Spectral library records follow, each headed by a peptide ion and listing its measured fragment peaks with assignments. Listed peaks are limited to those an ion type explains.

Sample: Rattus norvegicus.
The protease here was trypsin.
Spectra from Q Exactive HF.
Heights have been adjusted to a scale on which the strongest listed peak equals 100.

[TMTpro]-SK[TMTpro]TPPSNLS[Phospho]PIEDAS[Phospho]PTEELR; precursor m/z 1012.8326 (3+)
* peak 175.119 36 y1
* peak 282.144 9 PPS internal
* peak 288.203 15 y2
* peak 305.214 16 whole tag
* peak 412.779 7 b2++
* peak 417.245 12 y3
* peak 463.302 27 b3++
* peak 744.387 65 y6
* peak 800.472 13 b10-H3PO4++
* peak 813.413 9 y7-H3PO4
* peak 824.547 6 b2
* peak 884.446 54 y8-H3PO4
* peak 897.603 8 a3
* peak 925.595 36 b3
* peak 979.047 7 b13-H3PO4++
* peak 999.473 23 y9-H3PO4
* peak 1097.449 7 y9
* peak 1128.518 25 y10-H3PO4
* peak 1206.734 16 b6
* peak 1320.776 58 b7
* peak 1338.657 52 y12-H3PO4
* peak 1433.858 21 b8
* peak 1436.638 9 y12
* peak 1502.879 100 b9-H3PO4
* peak 1842.059 12 b12-H3PO4
Posterior probability: 99%

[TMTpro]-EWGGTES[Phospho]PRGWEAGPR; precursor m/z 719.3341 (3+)
* peak 112.087 5 immonium R-NH3
* peak 158.092 5 y1-NH3
* peak 159.092 6 immonium W
* peak 175.119 15 y1
* peak 255.145 11 y2-NH3
* peak 272.172 9 y2
* peak 305.214 12 whole tag
* peak 312.166 6 y3-NH3
* peak 329.193 5 y3
* peak 383.204 4 y4-NH3
* peak 400.230 29 y4
* peak 406.262 4 a1
* peak 434.256 14 b1
* peak 504.755 4 y9-NH3++
* peak 529.273 6 y5
* peak 620.337 4 b2
* peak 626.305 4 PRGWE internal
* peak 672.330 4 b10-H3PO4++
* peak 677.357 4 b3
* peak 715.351 4 y6
* peak 734.379 8 b4
* peak 754.364 3 y7-H2O
* peak 765.377 4 b11-H3PO4++
* peak 772.373 31 y7
* peak 835.425 7 b5
* peak 911.445 6 y8-NH3
* peak 1008.504 6 y9-NH3
* peak 1025.527 100 y9
* peak 1033.489 24 b7-H3PO4
* peak 1094.548 10 y10-H3PO4
* peak 1438.680 6 y14-H3PO4
* peak 1624.760 33 y15-H3PO4
* peak 1658.783 12 b12-H3PO4
* peak 1729.825 8 b13-H3PO4
* peak 1786.843 12 b14-H3PO4
* peak 2155.988 6 parent
Posterior probability: 99%

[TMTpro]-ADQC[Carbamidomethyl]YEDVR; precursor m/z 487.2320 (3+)
* peak 112.087 7 immonium R-NH3
* peak 136.076 74 immonium Y
* peak 158.093 9 y1-NH3
* peak 175.119 47 y1
* peak 195.112 6 y3++
* peak 257.160 9 y2-NH3
* peak 274.187 100 y2
* peak 305.214 45 whole tag
* peak 348.257 35 a1
* peak 376.252 24 b1
* peak 389.213 12 y3
* peak 491.279 49 b2
* peak 500.247 10 y4-H2O
* peak 518.256 28 y4
* peak 591.340 6 a3
* peak 619.336 21 b3
* peak 681.320 42 y5
* peak 841.351 10 y6
Posterior probability: 99%

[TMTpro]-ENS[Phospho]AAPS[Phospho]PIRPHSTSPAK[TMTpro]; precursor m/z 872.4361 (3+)
* peak 110.071 33 immonium H
* peak 305.214 21 whole tag
* peak 434.256 21 b1
* peak 451.320 60 y1
* peak 548.298 10 b2
* peak 617.320 25 b3-H3PO4
* peak 619.410 26 y3
* peak 642.872 10 y9++
* peak 688.358 28 b4-H3PO4
* peak 695.344 9 b10-H3PO4++
* peak 759.393 33 b5-H3PO4
* peak 857.373 30 b5
* peak 866.496 9 y14-H3PO4++
* peak 894.527 7 y6
* peak 1128.635 26 y8
* peak 1494.868 100 y11
* peak 1660.945 93 y13-H3PO4
* peak 1803.018 19 y15-H3PO4
Posterior probability: 99%

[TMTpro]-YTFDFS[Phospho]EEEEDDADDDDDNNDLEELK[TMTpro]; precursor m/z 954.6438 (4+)
* peak 120.081 27 immonium F
* peak 136.076 7 immonium Y
* peak 159.076 3 DA-CO internal
* peak 187.071 3 DA internal
* peak 201.123 4 DL-CO internal
* peak 203.066 3 DD-CO internal
* peak 215.139 3 LE-CO internal
* peak 229.118 3 DL internal
* peak 230.077 3 DN internal
* peak 231.061 6 DD internal
* peak 231.097 3 EE-CO internal
* peak 241.082 11 EE-H2O internal
* peak 243.134 4 LE internal
* peak 259.092 13 EE internal
* peak 263.103 3 FD internal
* peak 302.098 4 DDA internal
* peak 305.214 9 whole tag
* peak 342.093 4 EDD-H2O internal
* peak 346.088 4 DDD internal
* peak 360.104 3 EDD internal
* peak 440.283 2 a1
* peak 451.319 100 y1
* peak 459.147 2 DDNN internal
* peak 461.115 2 DDDD internal
* peak 468.277 17 b1
* peak 564.403 55 y2
* peak 569.325 16 b2
* peak 675.434 7 y3-H2O
* peak 688.398 4 a3
* peak 693.446 42 y3
* peak 698.385 4 b3-H2O
* peak 716.393 28 b3
* peak 822.488 42 y4
* peak 831.419 64 b4
* peak 935.571 14 y5
* peak 978.487 18 b5
* peak 1047.508 19 b6-H3PO4
* peak 1050.597 9 y6
* peak 1164.644 4 y7
* peak 1176.552 59 b7-H3PO4
* peak 1305.595 65 b8-H3PO4
* peak 1403.569 4 b8
* peak 1434.638 26 b9-H3PO4
* peak 1563.681 8 b10-H3PO4
* peak 1793.729 7 b12-H3PO4
Posterior probability: 99%

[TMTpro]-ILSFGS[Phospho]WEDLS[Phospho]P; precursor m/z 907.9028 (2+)
* peak 116.070 25 y1
* peak 120.081 13 immonium F
* peak 159.091 21 immonium W
* peak 183.112 7 LS-H2O internal
* peak 185.092 100 y2-H3PO4
* peak 201.123 6 LS internal
* peak 245.076 4 ED internal
* peak 265.058 25 y2-H2O
* peak 281.089 5 LS[Phospho] internal
* peak 283.068 11 y2
* peak 298.176 23 y3-H3PO4
* peak 305.214 8 whole tag
* peak 390.303 16 a1
* peak 396.116 5 DLS[Phospho] internal
* peak 396.153 3 y3
* peak 413.202 10 y4-H3PO4
* peak 418.298 46 b1
* peak 531.382 37 b2
* peak 600.404 8 b3-H2O
* peak 618.414 43 b3
* peak 737.487 7 a4
* peak 747.471 16 b4-H2O
* peak 765.482 33 b4
* peak 822.503 20 b5
* peak 891.525 39 b6-H3PO4
* peak 1077.598 23 b7-H3PO4
* peak 1206.646 19 b8-H3PO4
* peak 1304.625 2 b8
* peak 1321.675 34 b9-H3PO4
* peak 1419.649 4 b9
* peak 1434.760 7 b10-H3PO4
Posterior probability: 99%